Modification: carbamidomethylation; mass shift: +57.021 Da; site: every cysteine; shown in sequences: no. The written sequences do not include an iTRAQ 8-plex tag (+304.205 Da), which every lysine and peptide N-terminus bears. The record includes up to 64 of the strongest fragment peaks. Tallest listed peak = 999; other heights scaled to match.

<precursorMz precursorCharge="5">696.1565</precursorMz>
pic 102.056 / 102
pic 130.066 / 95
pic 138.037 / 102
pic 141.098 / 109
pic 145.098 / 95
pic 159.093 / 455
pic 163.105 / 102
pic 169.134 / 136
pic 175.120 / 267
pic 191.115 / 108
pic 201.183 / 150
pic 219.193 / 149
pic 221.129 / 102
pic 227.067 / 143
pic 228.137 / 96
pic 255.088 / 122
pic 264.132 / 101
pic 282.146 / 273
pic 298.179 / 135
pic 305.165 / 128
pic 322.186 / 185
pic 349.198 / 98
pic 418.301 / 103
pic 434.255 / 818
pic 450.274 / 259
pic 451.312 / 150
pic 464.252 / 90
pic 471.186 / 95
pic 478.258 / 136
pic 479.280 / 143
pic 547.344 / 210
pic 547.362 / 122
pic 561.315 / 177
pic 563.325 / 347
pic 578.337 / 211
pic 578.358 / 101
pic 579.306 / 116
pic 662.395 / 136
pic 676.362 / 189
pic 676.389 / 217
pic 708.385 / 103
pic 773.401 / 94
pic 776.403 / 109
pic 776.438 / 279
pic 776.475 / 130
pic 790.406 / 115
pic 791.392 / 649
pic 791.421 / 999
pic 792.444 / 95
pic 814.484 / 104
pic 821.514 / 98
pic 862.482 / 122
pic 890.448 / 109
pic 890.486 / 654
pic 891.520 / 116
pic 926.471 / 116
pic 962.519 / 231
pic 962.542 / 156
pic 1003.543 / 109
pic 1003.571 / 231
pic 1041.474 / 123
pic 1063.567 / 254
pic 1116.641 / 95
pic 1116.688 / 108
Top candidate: ELEDVIIPPSPVTFAEDQETWNVQLFR
Probability: 0.99
Alternative assignments: none close
Mods: only the fixed ones; Formula: C152[13C]7H242N37[15N]O49; Monoisotopic mass: 3475.7818 Da; Precursor error: -10.3 ppm; Observed mass: 3475.746 Da
Labelled peaks: immonium E = 102.056, immonium W = 159.093, y1 = 175.120, int. PPS-H2O = 264.132, int. PPS = 282.146, y2-NH3 = 305.165, y2 = 322.186, b1 = 434.255, b2 = 547.344, y4 = 563.325, y5 = 662.395, b3 = 676.389, b4-H2O = 773.401, y6 = 776.438, b4 = 791.421, a5 = 862.482, b5 = 890.486, y7 = 962.519, b6 = 1003.571, y8 = 1063.567, b7 = 1116.641

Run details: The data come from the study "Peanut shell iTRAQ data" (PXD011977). The sample under study is from Arachis hypogaea. Conditions of this sample: run type: fraction series; material: shell; extract: high-pH reversed-phase peptide fraction; itraq channels: mixed treatment conditions. Protease used: trypsin. The data come from TripleTOF 5600.